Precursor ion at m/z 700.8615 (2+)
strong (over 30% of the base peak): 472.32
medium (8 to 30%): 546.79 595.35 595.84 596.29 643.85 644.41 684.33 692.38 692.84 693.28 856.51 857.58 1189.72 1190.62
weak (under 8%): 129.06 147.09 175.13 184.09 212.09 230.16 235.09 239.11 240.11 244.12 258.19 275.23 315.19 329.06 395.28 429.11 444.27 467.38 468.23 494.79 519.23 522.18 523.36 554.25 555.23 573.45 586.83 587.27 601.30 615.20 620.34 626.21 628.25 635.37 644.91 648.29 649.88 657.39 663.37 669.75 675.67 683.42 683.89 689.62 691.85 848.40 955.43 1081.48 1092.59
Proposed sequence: NPPHVAHEMLQK
Probability: 0.99
Close rivals: none close
Modified residues: none | Calculated monoisotopic mass: 1399.7031 Da | Backbone bonds with an ion: 9 of 11 | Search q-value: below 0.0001 | Source protein: Sulfate adenylyltransferase (sat, A9A541) | Measured neutral mass: 1399.708 Da | Residues the ladder does not order: A6-H7, M9-L10
Peak assignments:
ion	m/z
y1-18	129.06
y1	147.09
a2	184.09
b2	212.09
y2-17	258.19
y2	275.23
y4	519.23
y9^2	546.79
y10^2	595.35
y11^2	643.85
y5	648.29
precursor-17^2	692.84
y7	856.51
y8	955.43
y9	1092.59
y10	1189.72

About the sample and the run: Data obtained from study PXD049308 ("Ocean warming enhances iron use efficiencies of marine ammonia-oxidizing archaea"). Taxonomy: Nitrosopumilus maritimus SCM1. Conditions of this sample: strain: SCM1; material: whole cells; medium: trace metal clean medium with 1 mM ammonia. Proteins were subjected to digestion with trypsin. Instrument for these spectra: Orbitrap Fusion. Fragment m/z values are accurate only to about 0.5.